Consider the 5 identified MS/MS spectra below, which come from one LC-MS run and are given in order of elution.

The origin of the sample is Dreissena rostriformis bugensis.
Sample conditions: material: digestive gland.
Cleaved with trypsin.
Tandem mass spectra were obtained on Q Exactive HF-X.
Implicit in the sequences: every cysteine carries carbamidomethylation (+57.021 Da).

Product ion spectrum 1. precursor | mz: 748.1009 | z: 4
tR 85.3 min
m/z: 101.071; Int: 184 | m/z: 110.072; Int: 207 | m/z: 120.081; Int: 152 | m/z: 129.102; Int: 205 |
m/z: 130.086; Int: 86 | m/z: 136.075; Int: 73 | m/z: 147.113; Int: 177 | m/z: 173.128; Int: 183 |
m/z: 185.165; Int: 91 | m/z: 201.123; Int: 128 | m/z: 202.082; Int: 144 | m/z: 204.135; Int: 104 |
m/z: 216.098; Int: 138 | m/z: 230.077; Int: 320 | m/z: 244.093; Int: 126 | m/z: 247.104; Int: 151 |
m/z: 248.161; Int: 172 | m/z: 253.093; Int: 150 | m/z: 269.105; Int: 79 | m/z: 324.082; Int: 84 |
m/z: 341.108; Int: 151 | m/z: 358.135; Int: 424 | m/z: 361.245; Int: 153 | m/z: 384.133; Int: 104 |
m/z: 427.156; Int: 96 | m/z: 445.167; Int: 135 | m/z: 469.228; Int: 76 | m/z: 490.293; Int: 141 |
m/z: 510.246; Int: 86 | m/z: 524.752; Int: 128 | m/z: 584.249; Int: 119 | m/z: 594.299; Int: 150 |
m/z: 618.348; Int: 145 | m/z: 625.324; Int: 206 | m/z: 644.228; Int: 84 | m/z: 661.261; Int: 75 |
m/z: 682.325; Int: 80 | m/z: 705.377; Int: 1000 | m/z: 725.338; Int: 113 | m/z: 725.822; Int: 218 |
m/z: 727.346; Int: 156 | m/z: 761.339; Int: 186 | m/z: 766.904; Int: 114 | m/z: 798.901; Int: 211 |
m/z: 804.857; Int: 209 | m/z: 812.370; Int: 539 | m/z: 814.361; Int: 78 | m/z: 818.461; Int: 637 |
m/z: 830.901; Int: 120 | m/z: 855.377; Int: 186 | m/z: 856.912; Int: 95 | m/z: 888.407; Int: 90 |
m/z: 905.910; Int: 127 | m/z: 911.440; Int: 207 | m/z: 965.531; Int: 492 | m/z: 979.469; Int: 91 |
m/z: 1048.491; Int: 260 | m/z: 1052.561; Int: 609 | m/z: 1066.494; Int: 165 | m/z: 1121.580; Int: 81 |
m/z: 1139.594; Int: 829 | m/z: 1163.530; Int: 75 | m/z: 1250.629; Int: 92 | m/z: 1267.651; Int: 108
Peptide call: VLCHPASVDSLTTSAGTEDHVSMGGFSAR
Chance of being right: 99%
Fragment matches: 594.30 (y6) | 725.34 (y7) | 812.37 (y8) | 911.44 (y9) | 1048.49 (y10) | 524.75 (y10++) | 1163.53 (y11) | 725.82 (y14++) | 761.34 (y15++) | 804.86 (y16++) | 855.38 (y17++) | 905.91 (y18++) | 510.25 (b4) | 979.47 (b9) | 1066.49 (b10) | 185.17 (a2) | 216.10 (internal-SAG) | 110.07 (H immonium) | 120.08 (F immonium)
Looks chimeric with: NDQSSFISQELTK [z=2] - 147.11 (y1) | 230.08 (b2) | 248.16 (y2) | 358.14 (b3) | 361.25 (y3) | 445.17 (b4) | 618.35 (y5) | 705.38 (y6) | 818.46 (y7) | 965.53 (y8) | 1052.56 (y9) | 1139.59 (y10) | 1267.65 (y11)

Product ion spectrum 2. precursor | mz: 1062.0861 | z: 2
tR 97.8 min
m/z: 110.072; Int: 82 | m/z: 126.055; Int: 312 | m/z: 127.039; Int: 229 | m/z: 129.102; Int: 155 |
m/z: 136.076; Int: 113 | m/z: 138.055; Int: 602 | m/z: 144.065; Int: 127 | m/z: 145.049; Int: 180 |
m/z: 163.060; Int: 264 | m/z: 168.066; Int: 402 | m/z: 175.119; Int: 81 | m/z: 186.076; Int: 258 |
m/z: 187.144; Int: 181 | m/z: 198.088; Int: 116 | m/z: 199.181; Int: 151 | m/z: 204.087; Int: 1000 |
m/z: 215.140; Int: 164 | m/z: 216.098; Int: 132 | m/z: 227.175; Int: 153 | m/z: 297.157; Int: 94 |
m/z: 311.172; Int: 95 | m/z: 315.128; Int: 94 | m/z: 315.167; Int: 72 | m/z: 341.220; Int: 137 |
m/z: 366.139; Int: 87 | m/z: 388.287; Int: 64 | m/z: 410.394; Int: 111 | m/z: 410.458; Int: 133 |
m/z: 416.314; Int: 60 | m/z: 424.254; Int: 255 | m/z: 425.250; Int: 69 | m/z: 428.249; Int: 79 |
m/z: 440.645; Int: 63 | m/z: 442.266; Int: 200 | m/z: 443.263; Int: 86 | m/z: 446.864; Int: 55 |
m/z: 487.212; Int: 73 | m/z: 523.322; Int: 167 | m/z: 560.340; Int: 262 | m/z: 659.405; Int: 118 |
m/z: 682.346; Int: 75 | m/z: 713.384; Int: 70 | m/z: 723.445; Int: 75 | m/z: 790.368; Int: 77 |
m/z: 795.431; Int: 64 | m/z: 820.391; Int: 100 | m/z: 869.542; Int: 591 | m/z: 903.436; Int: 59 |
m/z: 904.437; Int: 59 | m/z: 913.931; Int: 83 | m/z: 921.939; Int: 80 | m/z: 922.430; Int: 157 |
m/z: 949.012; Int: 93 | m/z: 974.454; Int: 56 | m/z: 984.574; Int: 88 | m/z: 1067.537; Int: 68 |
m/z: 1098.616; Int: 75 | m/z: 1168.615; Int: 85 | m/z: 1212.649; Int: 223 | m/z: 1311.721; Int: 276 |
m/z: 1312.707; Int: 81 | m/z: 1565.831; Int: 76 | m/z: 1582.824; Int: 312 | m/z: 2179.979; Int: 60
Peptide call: LINTVGDVVNNDPIVGDKLK
Chance of being right: 99%
Fragment matches: 388.29 (y3) | 560.34 (y5) | 659.41 (y6) | 869.54 (y8) | 984.57 (y9) | 1098.62 (y10) | 1212.65 (y11) | 1311.72 (y12) | 1582.82 (y15) | 949.01 (y18++) | 227.18 (b2) | 341.22 (b3) | 442.27 (b4) | 713.38 (b7) | 129.10 (y1-H2O) | 1565.83 (y15-NH3) | 424.25 (b4-H2O) | 523.32 (b5-H2O) | 795.43 (b8-NH3) | 199.18 (a2) | 297.16 (internal-NTV-H2O) | 315.17 (internal-NTV) | 428.25 (internal-INTV)

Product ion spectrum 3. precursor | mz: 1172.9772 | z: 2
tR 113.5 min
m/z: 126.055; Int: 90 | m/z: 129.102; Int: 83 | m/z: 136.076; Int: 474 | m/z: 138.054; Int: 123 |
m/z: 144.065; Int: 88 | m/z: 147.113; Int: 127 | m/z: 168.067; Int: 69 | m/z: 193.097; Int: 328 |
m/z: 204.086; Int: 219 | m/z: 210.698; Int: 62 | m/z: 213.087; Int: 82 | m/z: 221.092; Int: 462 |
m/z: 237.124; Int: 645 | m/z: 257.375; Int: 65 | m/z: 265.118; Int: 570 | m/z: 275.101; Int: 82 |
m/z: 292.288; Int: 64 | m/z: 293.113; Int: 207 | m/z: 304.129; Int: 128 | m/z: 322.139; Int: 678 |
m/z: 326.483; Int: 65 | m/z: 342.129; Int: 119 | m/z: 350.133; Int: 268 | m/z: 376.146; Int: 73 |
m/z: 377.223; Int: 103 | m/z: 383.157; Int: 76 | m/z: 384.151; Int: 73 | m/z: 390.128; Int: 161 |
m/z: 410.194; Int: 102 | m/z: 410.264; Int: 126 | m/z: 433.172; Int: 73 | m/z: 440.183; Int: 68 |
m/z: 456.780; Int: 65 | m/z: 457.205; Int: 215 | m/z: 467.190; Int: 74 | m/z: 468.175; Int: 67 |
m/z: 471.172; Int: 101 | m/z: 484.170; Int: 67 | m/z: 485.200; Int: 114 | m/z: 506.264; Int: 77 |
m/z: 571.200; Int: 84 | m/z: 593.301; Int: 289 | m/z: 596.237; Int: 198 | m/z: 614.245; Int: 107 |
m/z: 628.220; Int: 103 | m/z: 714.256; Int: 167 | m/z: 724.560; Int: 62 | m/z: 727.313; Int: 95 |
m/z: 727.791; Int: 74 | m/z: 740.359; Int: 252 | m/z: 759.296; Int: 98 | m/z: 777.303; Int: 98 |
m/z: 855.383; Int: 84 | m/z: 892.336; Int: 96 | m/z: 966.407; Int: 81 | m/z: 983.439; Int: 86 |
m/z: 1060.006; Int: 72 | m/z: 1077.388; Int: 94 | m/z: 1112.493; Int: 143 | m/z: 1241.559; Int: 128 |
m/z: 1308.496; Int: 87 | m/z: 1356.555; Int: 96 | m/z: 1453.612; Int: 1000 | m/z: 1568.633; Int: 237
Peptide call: TYGYEYDPDEEQDFAEM[Oxidation]VK
Chance of being right: 99%
Fragment matches: 147.11 (y1) | 593.30 (y5) | 740.36 (y6) | 855.38 (y7) | 983.44 (y8) | 1112.49 (y9) | 1241.56 (y10) | 1356.56 (y11) | 1453.61 (y12) | 727.31 (y12++) | 1568.63 (y13) | 265.12 (b2) | 322.14 (b3) | 485.20 (b4) | 614.25 (b5) | 777.30 (b6) | 892.34 (b7) | 129.10 (y1-H2O) | 966.41 (y8-NH3) | 304.13 (b3-H2O) | 467.19 (b4-H2O) | 596.24 (b5-H2O) | 759.30 (b6-H2O) | 237.12 (a2) | 457.21 (a4) | 193.10 (internal-YG-CO) | 213.09 (internal-DP) | 221.09 (internal-YG) | 275.10 (internal-YE-H2O) | 293.11 (internal-YE) | 342.13 (internal-PDE) | 350.13 (internal-GYE) | 384.15 (internal-YGY) | 471.17 (internal-PDEE) | 571.20 (internal-YEYD) | 714.26 (internal-PDEEQD) | 136.08 (Y immonium)

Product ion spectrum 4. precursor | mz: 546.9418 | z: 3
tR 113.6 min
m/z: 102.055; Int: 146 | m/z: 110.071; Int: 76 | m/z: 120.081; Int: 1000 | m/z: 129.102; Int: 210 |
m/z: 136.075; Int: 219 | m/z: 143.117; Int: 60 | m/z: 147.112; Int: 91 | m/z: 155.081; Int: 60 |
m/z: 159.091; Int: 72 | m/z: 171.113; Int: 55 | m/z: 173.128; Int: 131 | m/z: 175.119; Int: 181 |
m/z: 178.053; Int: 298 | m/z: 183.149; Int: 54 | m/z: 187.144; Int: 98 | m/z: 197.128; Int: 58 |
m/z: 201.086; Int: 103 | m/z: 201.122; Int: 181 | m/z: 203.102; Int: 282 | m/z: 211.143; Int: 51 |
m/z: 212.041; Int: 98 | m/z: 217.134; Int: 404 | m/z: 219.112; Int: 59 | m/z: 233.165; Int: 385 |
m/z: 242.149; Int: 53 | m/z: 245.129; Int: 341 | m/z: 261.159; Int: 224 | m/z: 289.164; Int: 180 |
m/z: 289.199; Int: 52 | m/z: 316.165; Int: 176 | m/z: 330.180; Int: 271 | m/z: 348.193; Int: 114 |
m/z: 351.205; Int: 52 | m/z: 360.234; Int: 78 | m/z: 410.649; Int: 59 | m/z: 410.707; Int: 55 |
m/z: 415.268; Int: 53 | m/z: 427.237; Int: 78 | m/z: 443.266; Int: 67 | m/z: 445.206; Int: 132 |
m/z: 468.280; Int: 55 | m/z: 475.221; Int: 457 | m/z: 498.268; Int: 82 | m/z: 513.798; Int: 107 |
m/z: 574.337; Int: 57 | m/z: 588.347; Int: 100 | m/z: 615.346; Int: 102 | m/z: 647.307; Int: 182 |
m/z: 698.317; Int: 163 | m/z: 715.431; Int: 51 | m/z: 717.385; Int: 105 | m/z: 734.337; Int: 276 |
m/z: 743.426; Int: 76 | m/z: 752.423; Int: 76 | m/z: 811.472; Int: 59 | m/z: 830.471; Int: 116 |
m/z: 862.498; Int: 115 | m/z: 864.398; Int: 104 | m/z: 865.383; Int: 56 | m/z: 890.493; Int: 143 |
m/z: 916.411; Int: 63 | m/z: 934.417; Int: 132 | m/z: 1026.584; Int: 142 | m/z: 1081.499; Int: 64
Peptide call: FLSIPFAESTAGENR
Chance of being right: 99%
Fragment matches: 175.12 (y1) | 289.16 (y2) | 475.22 (y4) | 647.31 (y6) | 734.34 (y7) | 934.42 (y9) | 1081.50 (y10) | 261.16 (b2) | 348.19 (b3) | 916.41 (y9-H2O) | 330.18 (b3-H2O) | 443.27 (b4-H2O) | 233.17 (a2) | 316.17 (internal-PFA) | 445.21 (internal-PFAE) | 102.06 (E immonium) | 120.08 (F immonium)

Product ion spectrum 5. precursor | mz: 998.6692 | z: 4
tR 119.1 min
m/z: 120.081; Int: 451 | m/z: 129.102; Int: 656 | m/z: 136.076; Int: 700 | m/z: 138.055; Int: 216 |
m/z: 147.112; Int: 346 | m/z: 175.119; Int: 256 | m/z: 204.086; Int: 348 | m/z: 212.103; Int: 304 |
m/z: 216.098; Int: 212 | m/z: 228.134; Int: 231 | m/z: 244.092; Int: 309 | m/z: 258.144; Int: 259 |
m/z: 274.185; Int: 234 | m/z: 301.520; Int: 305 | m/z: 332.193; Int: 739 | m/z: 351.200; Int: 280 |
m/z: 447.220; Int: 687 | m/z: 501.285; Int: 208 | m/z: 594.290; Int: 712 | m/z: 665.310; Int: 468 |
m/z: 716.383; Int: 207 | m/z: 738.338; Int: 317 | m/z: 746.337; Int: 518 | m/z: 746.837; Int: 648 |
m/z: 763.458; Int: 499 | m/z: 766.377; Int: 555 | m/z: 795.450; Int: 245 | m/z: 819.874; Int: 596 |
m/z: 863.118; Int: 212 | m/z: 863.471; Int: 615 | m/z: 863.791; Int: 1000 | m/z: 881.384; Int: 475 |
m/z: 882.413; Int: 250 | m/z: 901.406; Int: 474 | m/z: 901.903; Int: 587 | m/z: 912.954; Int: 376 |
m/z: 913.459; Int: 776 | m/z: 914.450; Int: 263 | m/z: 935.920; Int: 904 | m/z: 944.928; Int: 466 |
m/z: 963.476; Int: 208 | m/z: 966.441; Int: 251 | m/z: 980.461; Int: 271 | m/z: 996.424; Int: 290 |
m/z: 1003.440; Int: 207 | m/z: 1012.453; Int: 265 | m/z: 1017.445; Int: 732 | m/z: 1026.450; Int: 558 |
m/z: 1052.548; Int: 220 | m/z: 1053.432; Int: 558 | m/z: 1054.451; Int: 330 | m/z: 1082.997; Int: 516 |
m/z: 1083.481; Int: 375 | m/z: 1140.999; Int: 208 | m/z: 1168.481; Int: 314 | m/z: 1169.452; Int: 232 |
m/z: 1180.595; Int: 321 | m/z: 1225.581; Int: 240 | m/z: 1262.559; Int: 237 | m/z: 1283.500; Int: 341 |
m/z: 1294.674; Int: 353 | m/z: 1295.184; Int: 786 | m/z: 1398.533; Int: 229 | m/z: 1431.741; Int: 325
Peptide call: GVTVDEHSISEAHEFYSYLQEDADDDGDDTDFGGQK
Chance of being right: 90%
Fragment matches: 147.11 (y1) | 332.19 (y3) | 258.14 (b3) | 738.34 (b7) | 1225.58 (b12) | 746.34 (b14++) | 819.87 (b15++) | 901.41 (b16++) | 944.93 (b17++) | 1026.45 (b18++) | 1083.00 (b19++) | 935.92 (b17-H2O++) | 1017.45 (b18-H2O++) | 129.10 (a2) | 120.08 (F immonium) | 136.08 (Y immonium) | 746.84 (b14++ 13C) | 901.90 (b16++ 13C)